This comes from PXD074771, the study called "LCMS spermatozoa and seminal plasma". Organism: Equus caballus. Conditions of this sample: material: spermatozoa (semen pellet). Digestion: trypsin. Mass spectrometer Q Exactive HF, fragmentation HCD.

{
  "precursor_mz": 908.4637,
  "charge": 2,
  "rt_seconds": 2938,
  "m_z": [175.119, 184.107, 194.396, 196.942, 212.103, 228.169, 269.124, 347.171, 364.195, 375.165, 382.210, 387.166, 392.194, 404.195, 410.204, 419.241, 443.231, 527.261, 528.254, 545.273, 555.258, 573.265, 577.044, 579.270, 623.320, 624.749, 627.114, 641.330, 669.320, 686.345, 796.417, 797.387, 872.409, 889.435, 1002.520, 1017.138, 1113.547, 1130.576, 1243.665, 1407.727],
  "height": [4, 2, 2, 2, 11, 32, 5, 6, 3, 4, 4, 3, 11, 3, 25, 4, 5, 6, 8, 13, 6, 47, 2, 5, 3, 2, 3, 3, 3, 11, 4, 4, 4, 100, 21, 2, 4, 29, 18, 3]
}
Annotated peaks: 175.119 = y1, 184.107 = int(PN-CO), 212.103 = int(PN), 269.124 = int(GPN), 375.165 = int(PNY), 382.210 = a4, 392.194 = b4-H2O, 410.204 = b4, 419.241 = y3, 545.273 = a5, 555.258 = b5-H2O, 573.265 = b5, 579.270 = y4, 669.320 = b6-NH3, 686.345 = b6, 797.387 = b7-NH3, 872.409 = y7-NH3, 889.435 = y7, 1002.520 = y8, 1113.547 = y9-NH3, 1130.576 = y9, 1243.665 = y10
Ranking:
- (+27.99)-LGPNYLQIPVNC(+57.02)PFR (0.85)
Chemical formula: C83H126N22O22S; Calculated mass: 1814.9138 Da; Protein: Catalase (CAT, F7D854); Position in protein: 402-416; Protein's organism: Equus caballus; Neutral mass: 1814.913 Da; Order not fixed by the main ion series: L1-N4, P9-N11, P13-F14